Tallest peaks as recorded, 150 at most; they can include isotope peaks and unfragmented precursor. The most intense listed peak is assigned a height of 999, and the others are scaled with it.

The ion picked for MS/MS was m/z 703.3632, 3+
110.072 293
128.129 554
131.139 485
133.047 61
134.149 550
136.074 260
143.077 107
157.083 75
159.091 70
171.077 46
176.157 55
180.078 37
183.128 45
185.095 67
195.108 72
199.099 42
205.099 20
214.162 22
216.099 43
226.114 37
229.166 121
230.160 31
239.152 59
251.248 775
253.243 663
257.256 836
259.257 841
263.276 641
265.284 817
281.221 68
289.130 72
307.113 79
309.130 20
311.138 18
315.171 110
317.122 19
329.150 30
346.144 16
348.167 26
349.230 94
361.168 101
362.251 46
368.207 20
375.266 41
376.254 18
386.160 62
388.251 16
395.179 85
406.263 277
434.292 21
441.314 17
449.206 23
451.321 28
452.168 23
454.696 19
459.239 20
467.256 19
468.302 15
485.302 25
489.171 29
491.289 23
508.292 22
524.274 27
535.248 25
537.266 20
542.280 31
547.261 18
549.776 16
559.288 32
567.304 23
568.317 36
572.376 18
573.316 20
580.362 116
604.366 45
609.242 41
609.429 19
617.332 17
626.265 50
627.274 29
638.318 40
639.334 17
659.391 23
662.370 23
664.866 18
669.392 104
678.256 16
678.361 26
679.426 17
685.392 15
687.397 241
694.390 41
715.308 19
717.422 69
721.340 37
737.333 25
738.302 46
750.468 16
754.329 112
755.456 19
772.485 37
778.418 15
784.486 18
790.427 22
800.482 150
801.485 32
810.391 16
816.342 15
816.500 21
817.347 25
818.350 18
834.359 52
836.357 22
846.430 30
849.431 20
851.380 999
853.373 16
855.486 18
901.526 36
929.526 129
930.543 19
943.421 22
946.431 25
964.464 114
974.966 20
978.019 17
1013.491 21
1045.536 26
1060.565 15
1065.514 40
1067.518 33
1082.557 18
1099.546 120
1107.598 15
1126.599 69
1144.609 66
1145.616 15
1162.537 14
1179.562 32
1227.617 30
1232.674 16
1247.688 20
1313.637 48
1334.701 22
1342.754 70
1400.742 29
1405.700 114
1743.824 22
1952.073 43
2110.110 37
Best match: (tmtpro)-TPPSLENTLPQC(cam)YQR, 99%
PTMs: a TMTpro tag on the N-terminus and carbamidomethylation on C12
Molecular formula: C85[13C]7H147N23[15N]2O29S
Mass error: -0.7 ppm
Bond coverage: 9 of 14
Organism: Cricetulus griseus
Observed mass: 2107.068 Da
Order taken from the database: P2-S4, C12-R15
Marked peaks:
- 626.265: y4
- 754.329: y5
- 851.380: y6
- 964.464: y7
- 1065.514: y8
- 1179.562: y9
- 406.263: b1
- 687.397: b4
- 800.482: b5
- 929.526: b6
- 1144.609: b8
- 609.242: y4-17
- 834.359: y6-17
- 1162.537: y9-17
- 485.302: b2-18
- 669.392: b4-18
- 1126.599: b8-18
- 572.376: a3
- 772.485: a5
- 901.526: a6
- 524.274: PPSLE internal
- 136.074: imm Y
- 128.129: reporter ion
- 131.139: reporter ion
- 134.149: reporter ion
- 627.274: y4 iso1
- 801.485: b5 iso1
- 1145.616: b8 iso1

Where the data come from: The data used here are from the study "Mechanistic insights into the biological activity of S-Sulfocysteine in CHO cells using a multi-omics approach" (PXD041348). The sample under study is from Cricetulus griseus. The sample: run type: fraction series; strain: CHO-K1 GS; material: cells; extract: tryptic peptides, high pH reversed-phase fraction; fraction: fraction 2. Digestion enzyme: trypsin. Spectrometer: timsTOF Pro.